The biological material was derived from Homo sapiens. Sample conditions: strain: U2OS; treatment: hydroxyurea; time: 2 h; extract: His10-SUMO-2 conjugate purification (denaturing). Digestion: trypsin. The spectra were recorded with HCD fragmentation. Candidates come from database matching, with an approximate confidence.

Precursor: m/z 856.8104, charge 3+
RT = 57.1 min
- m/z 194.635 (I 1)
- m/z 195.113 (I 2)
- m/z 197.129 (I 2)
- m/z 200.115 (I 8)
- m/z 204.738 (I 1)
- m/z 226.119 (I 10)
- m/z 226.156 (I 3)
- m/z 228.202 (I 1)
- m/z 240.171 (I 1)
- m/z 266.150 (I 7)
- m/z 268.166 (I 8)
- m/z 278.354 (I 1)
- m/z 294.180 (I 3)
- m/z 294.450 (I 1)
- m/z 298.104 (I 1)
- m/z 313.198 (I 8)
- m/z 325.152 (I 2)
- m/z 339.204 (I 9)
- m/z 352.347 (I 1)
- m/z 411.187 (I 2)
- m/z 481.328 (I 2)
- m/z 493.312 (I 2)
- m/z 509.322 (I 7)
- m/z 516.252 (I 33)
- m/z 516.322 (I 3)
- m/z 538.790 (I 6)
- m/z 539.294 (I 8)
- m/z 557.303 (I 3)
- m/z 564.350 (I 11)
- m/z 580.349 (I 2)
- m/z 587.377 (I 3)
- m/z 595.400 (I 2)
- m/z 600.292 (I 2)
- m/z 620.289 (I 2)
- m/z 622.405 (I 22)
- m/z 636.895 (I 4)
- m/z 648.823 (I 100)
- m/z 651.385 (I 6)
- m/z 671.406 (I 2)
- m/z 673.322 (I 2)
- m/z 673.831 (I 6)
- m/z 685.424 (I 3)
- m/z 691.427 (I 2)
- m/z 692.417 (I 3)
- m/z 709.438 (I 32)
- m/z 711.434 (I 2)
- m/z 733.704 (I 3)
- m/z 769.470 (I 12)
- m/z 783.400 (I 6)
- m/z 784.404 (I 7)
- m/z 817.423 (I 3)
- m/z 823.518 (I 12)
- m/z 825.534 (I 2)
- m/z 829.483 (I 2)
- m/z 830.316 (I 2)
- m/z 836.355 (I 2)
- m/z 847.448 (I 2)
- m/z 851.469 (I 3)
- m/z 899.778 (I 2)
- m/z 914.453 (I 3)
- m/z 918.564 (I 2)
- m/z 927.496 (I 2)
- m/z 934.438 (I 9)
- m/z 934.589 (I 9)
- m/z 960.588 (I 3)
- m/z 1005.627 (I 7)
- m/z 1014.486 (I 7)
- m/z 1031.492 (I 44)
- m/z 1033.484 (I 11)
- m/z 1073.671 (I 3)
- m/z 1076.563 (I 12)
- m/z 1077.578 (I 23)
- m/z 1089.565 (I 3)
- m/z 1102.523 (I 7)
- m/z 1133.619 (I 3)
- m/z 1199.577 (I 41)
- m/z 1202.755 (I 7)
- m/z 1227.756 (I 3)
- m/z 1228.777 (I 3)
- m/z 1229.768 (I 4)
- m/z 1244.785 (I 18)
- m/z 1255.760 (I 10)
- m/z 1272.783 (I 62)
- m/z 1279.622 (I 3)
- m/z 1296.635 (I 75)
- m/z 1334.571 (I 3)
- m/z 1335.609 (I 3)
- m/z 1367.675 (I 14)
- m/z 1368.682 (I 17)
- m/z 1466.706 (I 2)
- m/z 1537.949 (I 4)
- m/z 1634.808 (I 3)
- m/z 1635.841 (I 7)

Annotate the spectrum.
{"195.11": "internal-PP", "197.13": "internal-PV", "200.12": "b1", "226.16": "internal-PK", "266.15": "internal-APP", "268.17": "internal-PAV", "313.20": "b2", "339.20": "internal-PAVA", "481.33": "a4", "493.31": "internal-PKPAV", "509.32": "b4", "516.25": "y9++", "516.32": "b9++", "564.35": "internal-PKPAVA", "600.29": "y11++", "622.41": "b5", "636.90": "b12++", "648.82": "y12++", "685.42": "b13++", "691.43": "b6-H2O", "692.42": "b6-NH3", "709.44": "b6", "769.47": "b15++", "934.44": "y8", "934.59": "b8", "1014.49": "y9-NH3", "1031.49": "y9", "1102.52": "y10", "1199.58": "y11", "1244.79": "a12", "1255.76": "b12-NH3", "1272.78": "b12", "1279.62": "y12-NH3", "1296.64": "y12", "1367.68": "y13", "1368.68": "y13 isotope", "1537.95": "b15", "1634.81": "y16"}

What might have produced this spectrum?
(carb)-RIPVLSPKPAVAPPAPPSSSQLC(cam)R
Probability: 0.99
Also possible: none close

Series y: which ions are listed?
y8, y9, y10, y11, y12, y13 and y16.